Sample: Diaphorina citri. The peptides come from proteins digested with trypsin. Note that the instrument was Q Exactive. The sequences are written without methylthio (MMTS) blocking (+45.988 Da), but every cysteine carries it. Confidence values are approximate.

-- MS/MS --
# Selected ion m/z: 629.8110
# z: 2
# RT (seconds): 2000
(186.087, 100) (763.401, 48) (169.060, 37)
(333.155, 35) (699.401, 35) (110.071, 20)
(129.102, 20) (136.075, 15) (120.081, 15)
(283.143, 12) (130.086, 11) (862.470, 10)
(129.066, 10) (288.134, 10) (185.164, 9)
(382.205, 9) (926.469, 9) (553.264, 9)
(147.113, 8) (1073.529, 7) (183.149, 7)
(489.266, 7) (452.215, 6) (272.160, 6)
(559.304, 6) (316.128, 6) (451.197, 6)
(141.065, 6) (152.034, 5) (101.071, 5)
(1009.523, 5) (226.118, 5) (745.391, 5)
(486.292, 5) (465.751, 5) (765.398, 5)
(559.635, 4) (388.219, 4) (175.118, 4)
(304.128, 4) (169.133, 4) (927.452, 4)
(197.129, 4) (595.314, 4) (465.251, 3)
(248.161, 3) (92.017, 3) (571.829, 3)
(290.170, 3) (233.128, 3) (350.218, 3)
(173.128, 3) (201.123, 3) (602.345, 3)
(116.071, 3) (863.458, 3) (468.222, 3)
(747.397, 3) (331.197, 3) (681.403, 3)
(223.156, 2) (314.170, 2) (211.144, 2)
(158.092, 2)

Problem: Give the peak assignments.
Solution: 147.11 is y1, 248.16 is y2, 452.22 is y4, 553.26 is y5, 763.40 is y7, 382.21 is y7++, 926.47 is y8, 1073.53 is y9, 186.09 is b2, 333.16 is b3, 129.10 is y1-H2O, 130.09 is y1-NH3, 331.20 is y3-CH4SO, 388.22 is y4-CH4SO, 489.27 is y5-CH4SO, 602.35 is y6-CH4SO, 699.40 is y7-CH4SO, 745.39 is y7-H2O, 862.47 is y8-CH4SO, 169.06 is b2-NH3, 316.13 is b3-NH3, 158.09 is a2, 183.15 is internal-PL-CO, 211.14 is internal-PL, 272.16 is internal-LTG, 101.07 is imm. Q, 120.08 is imm. F, 136.08 is imm. Y

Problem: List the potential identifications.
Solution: GQFYPLTGM(ox)TK
Confidence in the match: firm, 99%

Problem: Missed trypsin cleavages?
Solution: None were missed.

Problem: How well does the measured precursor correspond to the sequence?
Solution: Computed m/z 629.8105, giving +0.9 ppm error.

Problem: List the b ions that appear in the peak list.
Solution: b2 and b3.

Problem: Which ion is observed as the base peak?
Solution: mz=186.087; ion=b2; description=the first 2 residues (GQ), charge 1+